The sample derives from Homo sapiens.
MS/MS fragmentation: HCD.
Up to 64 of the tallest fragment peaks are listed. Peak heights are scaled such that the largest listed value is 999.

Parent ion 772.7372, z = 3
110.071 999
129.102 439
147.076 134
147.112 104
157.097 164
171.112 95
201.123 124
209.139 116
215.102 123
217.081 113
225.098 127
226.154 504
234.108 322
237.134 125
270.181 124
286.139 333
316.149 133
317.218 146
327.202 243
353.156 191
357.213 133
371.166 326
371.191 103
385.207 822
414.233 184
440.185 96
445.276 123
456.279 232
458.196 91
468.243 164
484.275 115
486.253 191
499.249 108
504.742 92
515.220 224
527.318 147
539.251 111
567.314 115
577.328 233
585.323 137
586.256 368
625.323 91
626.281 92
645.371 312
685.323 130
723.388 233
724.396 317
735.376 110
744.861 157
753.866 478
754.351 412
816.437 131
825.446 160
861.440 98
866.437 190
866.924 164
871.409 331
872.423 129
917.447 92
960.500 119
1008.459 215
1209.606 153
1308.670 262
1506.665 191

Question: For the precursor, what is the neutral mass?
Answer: Applying (m/z − 1.00728) × 3 yields 2315.190 Da.

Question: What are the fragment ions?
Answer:
imm H 110.071
b4 385.207
PK internal 226.154
y15²⁺ 753.866
a2 129.102
y8-H2O 754.351
y6 586.256
GLD internal 286.139
y3 371.166
y2 234.108
TPK internal 327.202
b14²⁺ 723.388
a5 456.279
y5 515.220
y3-H2O 353.156
y17²⁺ 866.437
KPTS internal 414.233
b2 157.097
y15-H2O²⁺ 744.861
b6 585.323
y1 147.076
DVT internal 316.149
a4 357.213
b16²⁺ 816.437
y7 685.323
SH internal 225.098
VH internal 237.134
b3 270.181
VT internal 201.123
DV internal 215.102
VH-CO internal 209.139
b5 484.275
b6-H2O 567.314
y2-NH3 217.081
PTSNV internal 499.249
y4-H2O 440.185
GL internal 171.112
y10²⁺ 504.742
y4 458.196

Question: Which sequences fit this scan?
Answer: {"VGLDVTPKPTSNVHVSVAGSHSQ": "99%"}